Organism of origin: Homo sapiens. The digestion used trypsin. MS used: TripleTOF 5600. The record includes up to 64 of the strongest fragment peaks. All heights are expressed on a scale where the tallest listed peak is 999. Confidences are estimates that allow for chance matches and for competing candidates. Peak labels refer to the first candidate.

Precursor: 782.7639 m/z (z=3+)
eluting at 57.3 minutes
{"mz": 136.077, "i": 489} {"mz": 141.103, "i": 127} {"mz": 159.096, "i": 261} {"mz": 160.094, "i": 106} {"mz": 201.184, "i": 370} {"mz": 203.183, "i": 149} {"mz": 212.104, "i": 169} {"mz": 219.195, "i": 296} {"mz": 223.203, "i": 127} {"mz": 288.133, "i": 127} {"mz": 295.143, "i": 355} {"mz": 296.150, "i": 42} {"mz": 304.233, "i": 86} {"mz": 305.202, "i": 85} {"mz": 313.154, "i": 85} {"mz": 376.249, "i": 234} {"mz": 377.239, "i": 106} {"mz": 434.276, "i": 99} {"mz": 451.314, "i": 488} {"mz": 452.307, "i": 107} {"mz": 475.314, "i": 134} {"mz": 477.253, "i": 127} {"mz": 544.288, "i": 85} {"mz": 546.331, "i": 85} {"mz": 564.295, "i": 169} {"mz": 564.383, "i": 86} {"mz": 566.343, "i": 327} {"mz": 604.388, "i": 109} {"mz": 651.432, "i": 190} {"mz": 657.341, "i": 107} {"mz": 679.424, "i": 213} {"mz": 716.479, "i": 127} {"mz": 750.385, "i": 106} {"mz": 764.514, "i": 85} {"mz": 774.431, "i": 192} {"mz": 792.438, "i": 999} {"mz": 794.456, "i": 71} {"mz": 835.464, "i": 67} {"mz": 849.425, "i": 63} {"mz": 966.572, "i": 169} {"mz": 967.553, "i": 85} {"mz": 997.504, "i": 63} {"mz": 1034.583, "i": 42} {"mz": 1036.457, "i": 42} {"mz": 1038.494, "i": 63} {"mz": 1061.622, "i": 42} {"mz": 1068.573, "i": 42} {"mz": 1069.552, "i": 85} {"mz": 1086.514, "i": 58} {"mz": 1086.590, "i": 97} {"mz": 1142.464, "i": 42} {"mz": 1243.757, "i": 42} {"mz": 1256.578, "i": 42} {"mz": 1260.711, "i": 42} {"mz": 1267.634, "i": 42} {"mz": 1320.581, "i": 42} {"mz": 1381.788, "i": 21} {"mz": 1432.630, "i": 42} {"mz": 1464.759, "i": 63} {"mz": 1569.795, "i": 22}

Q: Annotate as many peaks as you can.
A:
ion	m/z
y1	451.314
y2	566.343
y3	679.424
y5	966.572
b1	376.249
b5	792.438
b9	1267.634
y6-H2O	1061.622
b5-H2O	774.431
b8-H2O	1086.590
b11-NH3	1464.759
imm. Y	136.077

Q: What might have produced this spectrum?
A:
  [iTRAQ8plex]-ATSIDPNTYITWIDK[iTRAQ8plex]	confident, 99%

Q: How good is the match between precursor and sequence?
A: Theoretical m/z = 782.7649, thus error = -1.3 ppm.

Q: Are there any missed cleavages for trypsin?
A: Missed cleavages: none.

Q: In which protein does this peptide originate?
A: Cytoplasmic dynein 1 heavy chain 1 (DYNC1H1, Q14204), residues 1730 to 1744.